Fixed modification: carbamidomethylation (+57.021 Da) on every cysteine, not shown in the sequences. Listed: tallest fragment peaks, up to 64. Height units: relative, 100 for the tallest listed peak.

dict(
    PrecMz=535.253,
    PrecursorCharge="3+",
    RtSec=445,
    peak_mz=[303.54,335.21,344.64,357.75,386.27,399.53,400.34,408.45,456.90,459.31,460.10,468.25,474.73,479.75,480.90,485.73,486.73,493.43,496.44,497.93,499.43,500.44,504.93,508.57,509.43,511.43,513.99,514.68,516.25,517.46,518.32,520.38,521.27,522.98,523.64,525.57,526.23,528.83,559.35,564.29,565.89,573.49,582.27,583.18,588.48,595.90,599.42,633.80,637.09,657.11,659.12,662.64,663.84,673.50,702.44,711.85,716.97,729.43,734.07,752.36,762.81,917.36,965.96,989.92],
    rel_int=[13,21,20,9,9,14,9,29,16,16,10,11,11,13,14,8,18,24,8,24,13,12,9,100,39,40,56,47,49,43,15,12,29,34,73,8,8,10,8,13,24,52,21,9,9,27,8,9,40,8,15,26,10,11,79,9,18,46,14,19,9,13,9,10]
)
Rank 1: RM[Oxidation]PQTGEEAESPQK
Reliability: 0.85
Also possible: another sequence or form 0.15
PTMs: oxidation on M2; Elemental formula: C64H106N20O26S; Explained intensity: 17%; Bond coverage: 4 of 13; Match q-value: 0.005; Protein match: RNA helicase (Amuc_0452, B2UNH8); Species: Akkermansia muciniphila; Order not shown by the fragments: R1-G6, E7-A9, S11-Q13
Annotation:
508.57,b9++
573.49,b10++
729.43,b13++
459.31,y4+ or y8++
917.36,y8+
588.48,y5+

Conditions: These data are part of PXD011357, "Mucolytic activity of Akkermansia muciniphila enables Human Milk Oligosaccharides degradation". The origin of the sample is Akkermansia muciniphila ATCC BAA-835. Sample conditions: strain: Muc T (ATCC BAA-835); material: cells; genotype: wild type; medium: basal medium with 0.5% purified mucin; time: 15 h. Digested with trypsin. Recorded with CID fragmentation (instrument: LTQ Orbitrap). Fragment tolerance: 0.5 m/z.